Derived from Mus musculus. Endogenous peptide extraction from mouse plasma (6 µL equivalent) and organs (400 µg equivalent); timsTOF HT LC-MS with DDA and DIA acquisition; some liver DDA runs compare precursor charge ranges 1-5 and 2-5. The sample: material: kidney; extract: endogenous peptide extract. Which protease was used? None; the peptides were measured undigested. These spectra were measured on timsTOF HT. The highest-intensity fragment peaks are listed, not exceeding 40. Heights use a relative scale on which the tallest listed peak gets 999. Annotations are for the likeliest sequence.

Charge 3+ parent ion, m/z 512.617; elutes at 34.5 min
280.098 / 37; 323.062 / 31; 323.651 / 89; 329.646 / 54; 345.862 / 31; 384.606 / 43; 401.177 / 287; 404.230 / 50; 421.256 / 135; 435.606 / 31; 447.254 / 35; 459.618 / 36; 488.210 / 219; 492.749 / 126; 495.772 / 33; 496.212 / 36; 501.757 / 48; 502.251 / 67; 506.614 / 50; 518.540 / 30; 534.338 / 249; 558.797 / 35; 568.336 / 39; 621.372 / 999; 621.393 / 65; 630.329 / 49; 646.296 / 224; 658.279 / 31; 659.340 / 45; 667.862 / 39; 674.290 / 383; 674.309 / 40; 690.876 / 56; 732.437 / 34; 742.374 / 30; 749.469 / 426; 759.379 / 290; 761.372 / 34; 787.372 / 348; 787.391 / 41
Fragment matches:
- 421.256: y(3)+
- 534.338: y(4)+
- 621.372: y(5)+
- 749.469: y(6)+
- 568.336: y(9)++
- 401.177: b(3)+
- 488.210: b(4)+
- 674.290: b(5)+
- 787.372: b(6)+
- 501.757: b(8)++
- 404.230: y(3)-NH3+
- 732.437: y(6)-NH3+
- 492.749: b(8)-H2O++
- 646.296: a(5)+
- 759.379: a(6)+
- 506.614: p-H2O+++
Candidate peptides:
  REDSWLKSLFVR - very strong, 99%
Elemental formula: C70H110N20O19
Explained intensity: 79%
Cleavages seen: 7 of 11
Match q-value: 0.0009
From protein: Protein NipSnap homolog 2 (Nipsnap2, O55126)
Precursor neutral mass: 1534.829 Da